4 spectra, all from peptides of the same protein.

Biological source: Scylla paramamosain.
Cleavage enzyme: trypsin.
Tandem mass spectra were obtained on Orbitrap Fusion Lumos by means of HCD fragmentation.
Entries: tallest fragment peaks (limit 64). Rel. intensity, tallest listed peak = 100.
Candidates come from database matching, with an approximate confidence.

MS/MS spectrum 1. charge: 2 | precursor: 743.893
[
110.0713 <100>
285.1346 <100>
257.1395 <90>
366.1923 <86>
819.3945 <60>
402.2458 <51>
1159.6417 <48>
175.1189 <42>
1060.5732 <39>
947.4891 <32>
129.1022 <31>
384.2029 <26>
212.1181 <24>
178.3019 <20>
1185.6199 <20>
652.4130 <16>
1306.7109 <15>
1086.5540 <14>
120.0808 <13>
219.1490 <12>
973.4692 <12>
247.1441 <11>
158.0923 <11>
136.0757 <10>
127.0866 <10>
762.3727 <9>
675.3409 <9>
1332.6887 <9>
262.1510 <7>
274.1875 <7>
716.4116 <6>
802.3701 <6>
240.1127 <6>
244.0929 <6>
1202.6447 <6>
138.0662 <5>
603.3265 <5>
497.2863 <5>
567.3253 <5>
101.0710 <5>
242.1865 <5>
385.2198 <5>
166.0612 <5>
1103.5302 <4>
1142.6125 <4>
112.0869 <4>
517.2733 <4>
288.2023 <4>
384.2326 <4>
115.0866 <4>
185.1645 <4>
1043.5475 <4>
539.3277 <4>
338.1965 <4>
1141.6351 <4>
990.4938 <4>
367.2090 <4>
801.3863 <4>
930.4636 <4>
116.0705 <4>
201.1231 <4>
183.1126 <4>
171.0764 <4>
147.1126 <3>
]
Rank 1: HFVLK(+43.01)GSGTDQVR
ID confidence: fairly high
Alternative assignments: none in contention
Assigned peaks: 101.0710 -> Q immonium, 110.0713 -> H immonium, 112.0869 -> R-NH3 immonium, 120.0808 -> F immonium, 158.0923 -> y1-NH3, 175.1189 -> y1, 219.1490 -> internal FV-CO, 244.0929 -> internal DQ, 247.1441 -> internal FV, 257.1395 -> a2, 274.1875 -> y2, 285.1346 -> b2, 366.1923 -> b3-H2O, 384.2029 -> b3, 384.2326 -> y3-H2O, 385.2198 -> y3-NH3, 402.2458 -> y3, 497.2863 -> b4, 517.2733 -> y4, 675.3409 -> y6, 762.3727 -> y7, 801.3863 -> y8-H2O, 802.3701 -> y8-NH3, 819.3945 -> y8, 973.4692 -> y9-NH3, 990.4938 -> y9, 1086.5540 -> y10-NH3, 1185.6199 -> y11-NH3, 1202.6447 -> y11, 1332.6887 -> y12-NH3

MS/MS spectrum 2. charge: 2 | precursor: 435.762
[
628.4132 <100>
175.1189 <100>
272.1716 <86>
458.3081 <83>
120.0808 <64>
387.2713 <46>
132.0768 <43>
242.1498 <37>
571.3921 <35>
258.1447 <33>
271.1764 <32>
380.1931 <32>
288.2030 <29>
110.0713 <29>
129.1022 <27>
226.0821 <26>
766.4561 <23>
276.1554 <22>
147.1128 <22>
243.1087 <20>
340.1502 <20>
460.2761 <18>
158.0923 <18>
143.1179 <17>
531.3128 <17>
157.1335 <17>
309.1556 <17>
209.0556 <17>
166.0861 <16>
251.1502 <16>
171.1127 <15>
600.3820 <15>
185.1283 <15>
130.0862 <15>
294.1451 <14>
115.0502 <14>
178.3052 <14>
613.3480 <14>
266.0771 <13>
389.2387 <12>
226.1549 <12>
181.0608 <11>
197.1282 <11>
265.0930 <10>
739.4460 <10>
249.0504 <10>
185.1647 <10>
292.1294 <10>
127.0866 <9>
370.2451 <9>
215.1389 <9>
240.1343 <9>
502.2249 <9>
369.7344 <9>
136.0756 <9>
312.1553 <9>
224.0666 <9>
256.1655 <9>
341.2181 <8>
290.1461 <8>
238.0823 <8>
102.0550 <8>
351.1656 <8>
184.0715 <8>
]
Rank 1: NQGLAVLR
ID confidence: high
Alternative assignments: none in contention
Assigned peaks: 158.0923 -> y1-NH3, 175.1189 -> y1, 226.0821 -> b2-NH3, 242.1498 -> internal GLA, 243.1087 -> b2, 271.1764 -> y2-NH3, 288.2030 -> y2, 341.2181 -> internal GLAV, 370.2451 -> y3-NH3, 387.2713 -> y3, 458.3081 -> y4, 571.3921 -> y5, 628.4132 -> y6, 739.4460 -> y7-NH3

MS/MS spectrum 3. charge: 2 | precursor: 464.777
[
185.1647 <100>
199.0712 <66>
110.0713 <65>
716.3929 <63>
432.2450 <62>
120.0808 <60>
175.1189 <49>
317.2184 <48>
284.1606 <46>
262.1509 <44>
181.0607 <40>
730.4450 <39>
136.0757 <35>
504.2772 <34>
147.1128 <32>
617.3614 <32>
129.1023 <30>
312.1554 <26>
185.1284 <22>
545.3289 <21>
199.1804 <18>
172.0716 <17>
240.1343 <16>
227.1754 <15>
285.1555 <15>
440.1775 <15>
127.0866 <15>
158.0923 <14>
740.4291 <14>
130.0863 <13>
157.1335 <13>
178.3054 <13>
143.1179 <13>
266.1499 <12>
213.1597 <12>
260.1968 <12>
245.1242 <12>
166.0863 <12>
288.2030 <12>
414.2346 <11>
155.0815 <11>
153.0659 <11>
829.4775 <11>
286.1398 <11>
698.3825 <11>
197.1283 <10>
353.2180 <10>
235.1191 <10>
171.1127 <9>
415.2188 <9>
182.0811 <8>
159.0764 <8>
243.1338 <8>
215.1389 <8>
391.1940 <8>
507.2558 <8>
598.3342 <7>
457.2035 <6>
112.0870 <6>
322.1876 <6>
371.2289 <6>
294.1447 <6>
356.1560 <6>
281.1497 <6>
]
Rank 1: VIGNLN(+0.98)GIK
ID confidence: high
Alternative assignments: none in contention
Assigned peaks: 129.1023 -> y1-H2O, 130.0863 -> y1-NH3, 147.1128 -> y1, 185.1647 -> a2, 213.1597 -> b2, 260.1968 -> y2, 285.1555 -> internal IGN, 286.1398 -> internal LN(+0.98)G, 317.2184 -> y3, 414.2346 -> y4-H2O, 415.2188 -> y4-NH3, 432.2450 -> y4, 545.3289 -> y5, 716.3929 -> y7, 829.4775 -> y8

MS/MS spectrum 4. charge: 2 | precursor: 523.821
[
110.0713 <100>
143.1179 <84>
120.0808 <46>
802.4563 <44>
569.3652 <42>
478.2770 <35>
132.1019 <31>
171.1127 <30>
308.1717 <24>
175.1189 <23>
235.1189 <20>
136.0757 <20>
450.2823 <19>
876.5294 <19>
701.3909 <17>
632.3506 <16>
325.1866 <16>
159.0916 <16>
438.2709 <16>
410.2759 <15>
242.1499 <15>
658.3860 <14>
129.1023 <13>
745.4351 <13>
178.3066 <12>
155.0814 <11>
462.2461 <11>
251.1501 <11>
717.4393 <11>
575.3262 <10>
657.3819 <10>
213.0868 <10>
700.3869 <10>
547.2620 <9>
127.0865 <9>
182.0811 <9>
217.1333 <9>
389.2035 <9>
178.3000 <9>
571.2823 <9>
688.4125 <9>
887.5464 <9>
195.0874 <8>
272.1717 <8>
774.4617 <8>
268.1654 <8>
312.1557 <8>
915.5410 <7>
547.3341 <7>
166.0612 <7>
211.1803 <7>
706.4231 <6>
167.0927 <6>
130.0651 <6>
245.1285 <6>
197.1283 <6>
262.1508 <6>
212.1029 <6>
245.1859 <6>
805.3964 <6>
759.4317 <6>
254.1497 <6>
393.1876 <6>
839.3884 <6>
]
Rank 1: GIAVHPGLGLL
ID confidence: high
Alternative assignments: none in contention
Assigned peaks: 110.0713 -> H immonium, 127.0865 -> internal PG-CO, 132.1019 -> y1, 143.1179 -> a2, 155.0814 -> internal PG, 171.1127 -> b2, 235.1189 -> internal HP, 242.1499 -> b3, 245.1859 -> y2, 268.1654 -> internal PGL, 308.1717 -> internal AVH, 325.1866 -> internal PGLG, 438.2709 -> internal PGLGL, 450.2823 -> a5, 478.2770 -> b5, 547.3341 -> a6, 569.3652 -> y6, 575.3262 -> b6, 632.3506 -> b7, 706.4231 -> y7, 717.4393 -> a8, 745.4351 -> b8, 774.4617 -> a9, 802.4563 -> b9, 876.5294 -> y9, 887.5464 -> a10, 915.5410 -> b10

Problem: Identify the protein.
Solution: Nidogen (O3P69_001683, A0AAW0V3S5).